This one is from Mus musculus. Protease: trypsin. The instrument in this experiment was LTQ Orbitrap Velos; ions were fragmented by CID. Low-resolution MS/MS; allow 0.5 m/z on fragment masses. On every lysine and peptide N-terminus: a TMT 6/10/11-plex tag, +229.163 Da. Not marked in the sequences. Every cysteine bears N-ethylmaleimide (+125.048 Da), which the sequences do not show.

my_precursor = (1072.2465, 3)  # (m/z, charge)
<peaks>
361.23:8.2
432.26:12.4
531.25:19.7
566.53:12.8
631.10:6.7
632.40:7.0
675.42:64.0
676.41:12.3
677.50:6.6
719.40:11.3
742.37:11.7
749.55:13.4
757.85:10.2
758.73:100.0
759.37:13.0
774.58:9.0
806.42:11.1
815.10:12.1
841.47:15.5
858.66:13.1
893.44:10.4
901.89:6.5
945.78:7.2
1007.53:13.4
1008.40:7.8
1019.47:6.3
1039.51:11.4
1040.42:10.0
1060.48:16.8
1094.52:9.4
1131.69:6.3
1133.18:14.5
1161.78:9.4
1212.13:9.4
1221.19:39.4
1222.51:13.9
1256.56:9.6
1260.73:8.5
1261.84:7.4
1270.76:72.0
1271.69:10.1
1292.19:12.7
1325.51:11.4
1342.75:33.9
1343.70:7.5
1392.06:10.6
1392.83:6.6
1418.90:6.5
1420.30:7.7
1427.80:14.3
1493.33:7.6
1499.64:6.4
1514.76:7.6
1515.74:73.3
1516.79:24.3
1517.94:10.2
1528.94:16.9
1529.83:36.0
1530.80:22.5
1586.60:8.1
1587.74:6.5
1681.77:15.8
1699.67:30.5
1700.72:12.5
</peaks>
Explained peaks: 675.42 is y4+, 774.58 is y5+, 1131.69 is y6+, 566.53 is y6++, 1260.73 is y7+, 1418.90 is y9+, 1515.74 is y10+, 758.73 is y10++, 815.10 is y11++, 858.66 is y12++, 901.89 is y13++, 945.78 is y14++, 1133.18 is y19++, 1161.78 is y20++, 1292.19 is y23++, 1342.75 is y24++, 1392.06 is y25++, 1427.80 is y26++, 361.23 is b1+, 432.26 is b2+, 531.25 is b3+, 632.40 is b4+, 719.40 is b5+, 806.42 is b6+, 893.44 is b7+, 1007.53 is b9+, 1094.52 is b10+, 1325.51 is b13+, 1499.64 is b15+, 1586.60 is b16+, 1699.67 is b17+, 1221.19 is b22++, 1270.76 is b23++, 1420.30 is b26++, 1681.77 is b17-H2O+, 841.47 is b17-H2O++, 1212.13 is b22-H2O++, 676.41 is y4+ 13C, 1008.40 is b9+ 13C, 1261.84 is y7+ 13C, 1516.79 is y10+ 13C, 1587.74 is b16+ 13C, 1700.72 is b17+ 13C
Peptide call: MAVTSSSGGSSGSSSSIPSAEKVPTTK
Match probability: 0.99
Other candidates: none
Modifications: only the fixed ones
Chemical formula: C126[13C]12H235N32[15N]3O49S
Calculated monoisotopic mass: 3213.7007 Da
Share of listed intensity explained: 76%
Cleavages seen: 21 of 26
Order taken from the database: S11-S13, S19-A20, P24-T26